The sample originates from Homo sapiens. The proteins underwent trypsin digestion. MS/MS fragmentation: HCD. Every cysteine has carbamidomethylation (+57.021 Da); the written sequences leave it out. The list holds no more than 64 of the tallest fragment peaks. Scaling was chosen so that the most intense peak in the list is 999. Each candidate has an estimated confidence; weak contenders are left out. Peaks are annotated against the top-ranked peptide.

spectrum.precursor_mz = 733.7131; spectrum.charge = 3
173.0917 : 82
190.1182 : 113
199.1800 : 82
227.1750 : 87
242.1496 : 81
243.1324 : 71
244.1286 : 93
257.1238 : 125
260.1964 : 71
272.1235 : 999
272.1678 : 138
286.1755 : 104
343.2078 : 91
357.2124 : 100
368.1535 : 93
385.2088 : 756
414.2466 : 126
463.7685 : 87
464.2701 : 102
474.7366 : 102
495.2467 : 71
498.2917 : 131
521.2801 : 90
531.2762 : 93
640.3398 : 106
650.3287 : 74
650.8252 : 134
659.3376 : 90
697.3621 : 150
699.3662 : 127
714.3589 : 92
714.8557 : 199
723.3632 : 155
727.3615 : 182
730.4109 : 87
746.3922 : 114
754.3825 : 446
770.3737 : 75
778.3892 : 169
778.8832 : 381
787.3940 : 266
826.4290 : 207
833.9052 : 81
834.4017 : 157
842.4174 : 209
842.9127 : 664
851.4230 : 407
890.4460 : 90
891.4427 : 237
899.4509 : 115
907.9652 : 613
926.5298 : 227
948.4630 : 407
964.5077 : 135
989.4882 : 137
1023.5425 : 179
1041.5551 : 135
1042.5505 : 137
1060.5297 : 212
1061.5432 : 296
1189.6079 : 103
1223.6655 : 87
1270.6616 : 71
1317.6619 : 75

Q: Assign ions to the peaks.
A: 272.1678 y2 +PR; 343.2078 y3 +A; 414.2466 y4 +A; 640.3398 y6 +PE; 697.3621 y7 +G; 754.3825 y8 +G; 891.4427 y9 +H; 948.4630 y10 +G; 474.7366 y10++; 1061.5432 y11 +L; 531.2762 y11++; 1189.6079 y12 +Q; 1317.6619 y13 +Q; 659.3376 y13++; 723.3632 y14++ +Q; 787.3940 y15++ +Q; 851.4230 y16++ +Q; 907.9652 y17++ +L; 964.5077 y18++ +L; 272.1235 b2 +[Carbamyl]-DI; 385.2088 b3 +L; 498.2917 b4 +L; 650.3287 y13-H2O++; 650.8252 y13-NH3++; 778.3892 y15-H2O++; 778.8832 y15-NH3++; 842.4174 y16-H2O++; 842.9127 y16-NH3++; 899.4509 y17-NH3++; 244.1286 a2; 357.2124 a3; 199.1800 IL-CO internal; 227.1750 IL internal; 242.1496 LQ internal; 257.1238 QQ internal

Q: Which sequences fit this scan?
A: [Carbamyl]-DILLQQQQQLGHGGPEAAPR
Assignment confidence: 99%

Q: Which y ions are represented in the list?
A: y2, y3, y4, y6, y7, y8, y9, y10, y11, y12, y13, y14, y15, y16, y17 and y18.

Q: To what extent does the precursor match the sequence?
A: The expected m/z is 733.7137, making the error -0.8 ppm.

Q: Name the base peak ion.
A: For m/z 272.1235, the assignment is b2: the first 2 residues (DI), charge 1+.

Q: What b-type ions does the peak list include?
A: b2, b3 and b4.